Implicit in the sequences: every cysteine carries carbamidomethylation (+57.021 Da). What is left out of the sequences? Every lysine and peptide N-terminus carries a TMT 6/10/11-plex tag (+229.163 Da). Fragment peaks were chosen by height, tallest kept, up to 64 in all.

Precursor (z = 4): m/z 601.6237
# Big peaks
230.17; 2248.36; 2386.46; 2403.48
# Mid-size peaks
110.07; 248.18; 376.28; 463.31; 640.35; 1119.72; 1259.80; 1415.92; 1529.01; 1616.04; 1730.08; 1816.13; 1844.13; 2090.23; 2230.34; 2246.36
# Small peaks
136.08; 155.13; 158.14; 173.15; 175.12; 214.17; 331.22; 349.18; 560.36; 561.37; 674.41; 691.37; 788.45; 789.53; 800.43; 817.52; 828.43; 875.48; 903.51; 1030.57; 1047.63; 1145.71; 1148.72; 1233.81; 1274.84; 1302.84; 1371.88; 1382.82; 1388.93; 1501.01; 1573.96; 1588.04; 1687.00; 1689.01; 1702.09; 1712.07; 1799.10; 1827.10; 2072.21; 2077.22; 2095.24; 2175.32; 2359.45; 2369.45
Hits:
1. TKEAGKILSNNPSK, 99%
Mods: only the fixed ones
Formula: C95[13C]16H191N23[15N]4O30
Explained intensity: 49%
Protein: Glutathione synthetase (GSS, P48637)
What each peak is: cleaved tag = 230.17, b1 = 331.22, y1 = 376.28, y2 = 463.31, y3 = 560.36, y4 = 674.41, y5 = 788.45, a3 = 789.53, b3 = 817.52, y6 = 875.48, a6 = 1274.84, b6 = 1302.84, b7 = 1415.92, a8 = 1501.01, b8 = 1529.01, a9 = 1588.04, b9 = 1616.04, a10 = 1702.09, b10-H2O = 1712.07, b10 = 1730.08, a11 = 1816.13, b11-NH3 = 1827.10, b11 = 1844.13, precursor = 2403.48

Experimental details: Biological source: Homo sapiens. Sample conditions: strain: iPSC line with NKX2-1 GFP and SFTPC tdTomato reporters; material: iPSC-derived alveolar epithelial type 2 cells; genotype: doxycycline-inducible KRAS G12D in AAVS1; extract: whole proteome; tmt mix: doxycycline vs vehicle. Digested with trypsin. Tandem mass spectra were obtained on Q Exactive HF-X. These are deconvoluted peaks, so an ion of higher charge, the precursor included, can appear at its 1+ m/z.